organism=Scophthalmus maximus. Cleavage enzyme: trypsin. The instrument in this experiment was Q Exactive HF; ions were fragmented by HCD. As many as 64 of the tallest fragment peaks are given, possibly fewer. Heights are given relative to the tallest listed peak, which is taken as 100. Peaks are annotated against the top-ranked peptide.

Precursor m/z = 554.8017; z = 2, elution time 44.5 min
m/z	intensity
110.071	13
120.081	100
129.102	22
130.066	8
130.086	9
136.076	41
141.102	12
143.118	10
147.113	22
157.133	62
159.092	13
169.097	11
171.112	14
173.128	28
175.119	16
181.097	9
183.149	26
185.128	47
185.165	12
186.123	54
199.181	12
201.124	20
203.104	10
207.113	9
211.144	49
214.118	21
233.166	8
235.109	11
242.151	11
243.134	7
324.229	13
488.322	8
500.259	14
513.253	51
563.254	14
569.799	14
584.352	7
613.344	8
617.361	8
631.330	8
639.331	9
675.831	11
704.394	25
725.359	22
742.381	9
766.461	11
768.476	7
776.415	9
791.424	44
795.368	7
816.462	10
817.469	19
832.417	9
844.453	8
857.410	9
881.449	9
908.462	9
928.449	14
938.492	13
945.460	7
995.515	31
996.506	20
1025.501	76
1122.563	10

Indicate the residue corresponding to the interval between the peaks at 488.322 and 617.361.
Gap of 129.039 observed, consistent with residue mass 129.043 for glutamate (E).

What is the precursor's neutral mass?
It is 1107.589 Da, since (m/z − 1.00728) × 2 gives that value.

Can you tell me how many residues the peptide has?
10 residues long.

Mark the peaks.
120.081 (F immonium), 791.424 (y(7)), 995.515 (y(9)), 704.394 (y(6)), 175.119 (y(1)), 171.112 (b(2)), 938.492 (y(8)), 143.118 (a(2)), 617.361 (y(5)), 488.322 (y(4))

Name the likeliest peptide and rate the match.
LGFSSELLSR (confidence 0.99)

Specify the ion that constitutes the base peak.
The ion F immonium gives the peak at m/z 120.081; it corresponds to the immonium ion of phenylalanine.

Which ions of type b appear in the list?
b2.